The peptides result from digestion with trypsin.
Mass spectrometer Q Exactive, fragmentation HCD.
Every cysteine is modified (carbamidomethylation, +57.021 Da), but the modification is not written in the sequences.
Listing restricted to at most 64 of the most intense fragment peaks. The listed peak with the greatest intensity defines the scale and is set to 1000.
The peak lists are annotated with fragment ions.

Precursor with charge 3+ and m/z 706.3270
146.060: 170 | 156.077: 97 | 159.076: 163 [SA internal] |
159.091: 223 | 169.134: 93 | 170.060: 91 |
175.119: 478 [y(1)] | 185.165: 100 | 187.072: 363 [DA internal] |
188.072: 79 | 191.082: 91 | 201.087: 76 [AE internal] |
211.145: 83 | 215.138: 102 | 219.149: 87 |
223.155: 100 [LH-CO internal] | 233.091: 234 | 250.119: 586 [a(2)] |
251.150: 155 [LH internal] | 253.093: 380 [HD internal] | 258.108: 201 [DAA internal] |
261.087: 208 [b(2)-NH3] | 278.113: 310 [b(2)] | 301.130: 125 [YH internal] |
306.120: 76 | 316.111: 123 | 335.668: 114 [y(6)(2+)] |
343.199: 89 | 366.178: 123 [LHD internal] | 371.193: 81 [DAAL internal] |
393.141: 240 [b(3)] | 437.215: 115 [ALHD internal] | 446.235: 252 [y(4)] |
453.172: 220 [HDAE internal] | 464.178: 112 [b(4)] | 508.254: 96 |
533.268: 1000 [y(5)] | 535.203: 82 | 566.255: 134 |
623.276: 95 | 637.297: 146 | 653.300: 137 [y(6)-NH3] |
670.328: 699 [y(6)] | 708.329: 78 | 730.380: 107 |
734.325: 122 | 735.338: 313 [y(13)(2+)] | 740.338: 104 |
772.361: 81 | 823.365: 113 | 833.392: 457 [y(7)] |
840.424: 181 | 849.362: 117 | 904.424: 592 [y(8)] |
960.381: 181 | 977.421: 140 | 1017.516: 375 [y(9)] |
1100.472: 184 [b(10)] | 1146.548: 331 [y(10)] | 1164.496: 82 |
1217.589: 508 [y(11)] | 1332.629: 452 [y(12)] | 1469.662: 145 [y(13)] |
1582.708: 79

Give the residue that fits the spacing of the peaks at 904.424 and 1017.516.
The gap comes to 113.092. The residue that fits is leucine or isoleucine (L/I), residue mass 113.084.

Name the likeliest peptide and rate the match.
NYDAALHDAELAYHSAAER
Certainty: 0.99
Alternatives: none

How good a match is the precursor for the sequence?
We calculate m/z 706.3276, so the error is -0.9 ppm.